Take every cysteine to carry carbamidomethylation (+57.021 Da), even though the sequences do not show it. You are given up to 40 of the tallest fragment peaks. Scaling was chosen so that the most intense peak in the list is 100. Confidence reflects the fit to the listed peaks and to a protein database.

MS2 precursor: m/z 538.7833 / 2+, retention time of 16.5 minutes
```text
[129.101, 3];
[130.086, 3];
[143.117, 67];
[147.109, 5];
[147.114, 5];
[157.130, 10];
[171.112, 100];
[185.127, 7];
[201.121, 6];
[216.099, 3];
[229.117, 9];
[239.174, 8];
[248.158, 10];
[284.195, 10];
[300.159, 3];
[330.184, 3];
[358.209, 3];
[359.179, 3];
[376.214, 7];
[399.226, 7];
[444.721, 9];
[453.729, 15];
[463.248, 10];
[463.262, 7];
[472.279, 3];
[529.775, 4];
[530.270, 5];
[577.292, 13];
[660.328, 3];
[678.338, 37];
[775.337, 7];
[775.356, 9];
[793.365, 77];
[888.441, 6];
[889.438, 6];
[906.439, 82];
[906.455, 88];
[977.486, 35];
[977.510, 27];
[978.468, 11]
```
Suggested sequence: VALDTNSQTK
Certainty: almost certain
Modified residues: none | Backbone bonds with an ion: 9 of 9 | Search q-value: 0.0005 | Precursor neutral mass: 1075.552 Da | Stretches of unproven order: none
Annotated peaks:
171.112: b2
906.455: y8
793.365: y7
143.117: a2
678.338: y6
977.486: y9
453.729: y8++
577.292: y5
157.130: int AL-CO
463.248: y4
284.195: b3
248.158: y2
775.356: y7-H2O
229.117: int LD
444.721: y8-H2O++
185.127: int AL
399.226: b4
376.214: y3
889.438: y8-H2O isotope
201.121: int LD-CO
888.441: y8-H2O
147.114: y1
530.270: parent-NH3++
529.775: parent-H2O++
300.159: int ALD
129.101: y1-H2O
660.328: y6-H2O
216.099: int TN
130.086: y1-NH3
358.209: y3-H2O

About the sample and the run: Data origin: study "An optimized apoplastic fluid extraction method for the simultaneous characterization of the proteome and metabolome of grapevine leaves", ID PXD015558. The sample material stems from Vitis vinifera. Apoplastic fluid from vacuum-infiltrated leaves; proteins precipitated with ammonium acetate in methanol, separated by 1D gel into two fractions, in-gel trypsin digestion; nanoLC425 Eksigent coupled to a TripleTOF 6600, search against NCBI Vitis vinifera. Sample conditions: material: leaf apoplastic fluid; extract: apoplastic proteins, methanol/ammonium acetate precipitated, in-gel trypsin digest. The proteins were cleaved with trypsin. Instrument of acquisition: TripleTOF 6600.